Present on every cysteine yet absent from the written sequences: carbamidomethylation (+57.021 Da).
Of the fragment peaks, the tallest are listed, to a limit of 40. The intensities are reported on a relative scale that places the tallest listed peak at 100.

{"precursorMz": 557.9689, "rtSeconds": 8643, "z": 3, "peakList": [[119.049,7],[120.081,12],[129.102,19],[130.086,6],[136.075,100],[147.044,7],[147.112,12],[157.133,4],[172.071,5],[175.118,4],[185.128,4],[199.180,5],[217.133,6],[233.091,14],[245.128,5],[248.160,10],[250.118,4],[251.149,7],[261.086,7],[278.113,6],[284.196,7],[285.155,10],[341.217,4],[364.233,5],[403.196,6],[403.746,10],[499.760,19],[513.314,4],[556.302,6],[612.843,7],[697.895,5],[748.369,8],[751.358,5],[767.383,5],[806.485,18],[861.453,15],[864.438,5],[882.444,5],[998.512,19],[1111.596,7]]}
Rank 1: YNGIIIHLEEELTK [99%]
PTMs: none
Chemical formula: C76H122N18O24
Theoretical neutral mass: 1670.8879 Da
Error: -1.8 ppm
Matched intensity: 69%
Bonds covered: 8 of 13
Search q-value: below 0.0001
Protein's organism: Sparus aurata
Observed mass: 1670.885 Da
Order taken from the database: Y1-N2, G3-I4, E9-L12
Fragment ions: [(147.112, "y1"), (248.160, "y2"), (748.369, "y6"), (861.453, "y7"), (998.512, "y8"), (499.760, "y8 2+"), (1111.596, "y9"), (556.302, "y9 2+"), (612.843, "y10 2+"), (697.895, "y12 2+"), (278.113, "b2"), (129.102, "y1-H2O"), (130.086, "y1-NH3"), (261.086, "b2-NH3"), (250.118, "a2"), (172.071, "int. NG"), (251.149, "int. IH"), (284.196, "int. GII"), (285.155, "int. NGI"), (364.233, "int. IIH"), (136.075, "immonium Y")]

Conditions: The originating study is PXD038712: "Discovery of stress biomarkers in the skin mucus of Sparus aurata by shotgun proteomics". The specimen is from Sparus aurata. Recorded for this sample: material: skin mucus; treatment: hypoxia. Proteins were cut into peptides with trypsin. The instrument in this experiment was Q Exactive.